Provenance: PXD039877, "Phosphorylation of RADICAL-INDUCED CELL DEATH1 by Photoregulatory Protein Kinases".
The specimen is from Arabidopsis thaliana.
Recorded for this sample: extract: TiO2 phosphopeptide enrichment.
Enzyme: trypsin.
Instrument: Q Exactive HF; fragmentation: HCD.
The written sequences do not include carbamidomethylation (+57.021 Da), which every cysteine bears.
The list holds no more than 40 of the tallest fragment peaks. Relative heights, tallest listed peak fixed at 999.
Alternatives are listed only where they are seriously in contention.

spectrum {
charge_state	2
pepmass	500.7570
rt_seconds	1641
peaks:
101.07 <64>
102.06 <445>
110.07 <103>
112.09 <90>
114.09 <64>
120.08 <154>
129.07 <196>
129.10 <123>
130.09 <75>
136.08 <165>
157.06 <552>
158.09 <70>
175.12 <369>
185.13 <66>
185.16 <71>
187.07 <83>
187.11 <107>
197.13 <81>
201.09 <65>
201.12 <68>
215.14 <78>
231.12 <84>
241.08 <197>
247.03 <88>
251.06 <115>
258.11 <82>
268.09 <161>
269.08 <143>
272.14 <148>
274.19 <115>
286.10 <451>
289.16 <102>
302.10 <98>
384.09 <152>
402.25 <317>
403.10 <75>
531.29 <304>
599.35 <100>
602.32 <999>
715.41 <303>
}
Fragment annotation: 101.07: immonium Q, 102.06: immonium E, 112.09: immonium R-17, 129.07: a1, 157.06: b1, 158.09: y1-17, 175.12: y1, 185.13: internal-IA, 201.09: internal-AE, 258.11: a2, 268.09: b2-18, 269.08: b2-17, 272.14: y2-17, 286.10: b2, 289.16: y2, 402.25: y3, 531.29: y4, 602.32: y5, 715.41: y6
Putative peptide: [+27.9949]-QEIAEINR
Posterior probability: 80%